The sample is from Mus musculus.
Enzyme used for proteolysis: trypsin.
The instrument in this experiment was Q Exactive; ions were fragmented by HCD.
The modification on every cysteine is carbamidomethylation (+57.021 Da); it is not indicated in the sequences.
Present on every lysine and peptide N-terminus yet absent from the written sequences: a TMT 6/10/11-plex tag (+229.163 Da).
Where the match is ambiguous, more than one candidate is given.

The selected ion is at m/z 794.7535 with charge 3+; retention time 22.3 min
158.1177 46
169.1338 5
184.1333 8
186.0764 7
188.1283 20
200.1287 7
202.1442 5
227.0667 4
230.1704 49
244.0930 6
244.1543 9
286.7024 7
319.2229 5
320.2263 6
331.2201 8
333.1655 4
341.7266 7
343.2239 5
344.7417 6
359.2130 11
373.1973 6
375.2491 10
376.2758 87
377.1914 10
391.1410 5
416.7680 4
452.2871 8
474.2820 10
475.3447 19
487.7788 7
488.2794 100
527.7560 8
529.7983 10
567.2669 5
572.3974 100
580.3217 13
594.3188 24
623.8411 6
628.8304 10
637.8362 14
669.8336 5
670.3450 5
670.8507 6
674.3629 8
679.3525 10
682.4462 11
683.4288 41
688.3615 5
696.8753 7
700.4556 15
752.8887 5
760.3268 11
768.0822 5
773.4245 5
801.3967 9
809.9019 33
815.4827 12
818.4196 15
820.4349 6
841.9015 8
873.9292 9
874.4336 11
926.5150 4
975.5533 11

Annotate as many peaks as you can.
230.1704: tag ion | 244.0930: internal QD | 286.7024: y3²⁺ | 331.2201: a1 | 359.2130: b1 | 376.2758: y1 | 475.3447: y2 | 488.2794: b5²⁺ | 572.3974: y3 | 669.8336: b8²⁺ | 682.4462: y4-H2O | 683.4288: y4-NH3 | 700.4556: y4 | 773.4245: precursor-CH4SO³⁺ | 815.4827: y5 | 841.9015: b11²⁺ | 926.5150: y6-NH3 | 975.5533: b5

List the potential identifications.
1. EKGSDM[+15.9949]ESTQDQPVK 0.99

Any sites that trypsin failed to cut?
1 left uncut: after K2.

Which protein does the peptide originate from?
Glycylpeptide N-tetradecanoyltransferase 1 (Nmt1, O70310), residues 66 to 80.

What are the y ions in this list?
y1, y2, y3, y4 and y5.

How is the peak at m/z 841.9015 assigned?
You are looking at b11²⁺ at m/z 841.9015, which corresponds to the first 11 residues (EKGSDMESTQD), charge 2+.